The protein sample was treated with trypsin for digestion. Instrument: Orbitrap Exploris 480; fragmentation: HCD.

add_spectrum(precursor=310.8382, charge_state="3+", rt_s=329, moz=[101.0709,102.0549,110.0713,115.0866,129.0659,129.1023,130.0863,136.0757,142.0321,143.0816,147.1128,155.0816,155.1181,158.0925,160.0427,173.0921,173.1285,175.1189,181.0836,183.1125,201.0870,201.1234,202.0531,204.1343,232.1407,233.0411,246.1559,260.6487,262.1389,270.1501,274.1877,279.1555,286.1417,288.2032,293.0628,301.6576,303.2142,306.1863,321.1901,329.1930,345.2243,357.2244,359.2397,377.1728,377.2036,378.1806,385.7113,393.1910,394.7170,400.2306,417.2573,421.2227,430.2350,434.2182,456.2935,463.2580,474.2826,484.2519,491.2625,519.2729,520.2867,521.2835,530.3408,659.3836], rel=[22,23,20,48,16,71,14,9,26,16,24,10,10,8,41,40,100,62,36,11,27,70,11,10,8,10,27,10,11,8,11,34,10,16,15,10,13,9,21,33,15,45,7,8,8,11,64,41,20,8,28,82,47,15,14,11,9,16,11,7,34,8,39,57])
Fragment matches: 175.1189 is y1, 303.2142 is y2, 417.2573 is y3, 530.3408 is y4, 659.3836 is y5, 394.7170 is y6 2+, 430.2350 is y7 2+, 143.0816 is b2, 158.0925 is y1-NH3, 400.2306 is y3-NH3, 321.1901 is y5-H2O 2+, 385.7113 is y6-H2O 2+, 115.0866 is a2, 102.0549 is immonium E
Peptide: AAEELNKR (firm, 99%)
Modified residues: none; Monoisotopic mass: 929.4930 Da; Error: -0.3 ppm; Explained intensity: 29%; Bond coverage: 7 of 7; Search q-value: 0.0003; Neutral mass: 929.493 Da; Stretches of unproven order: none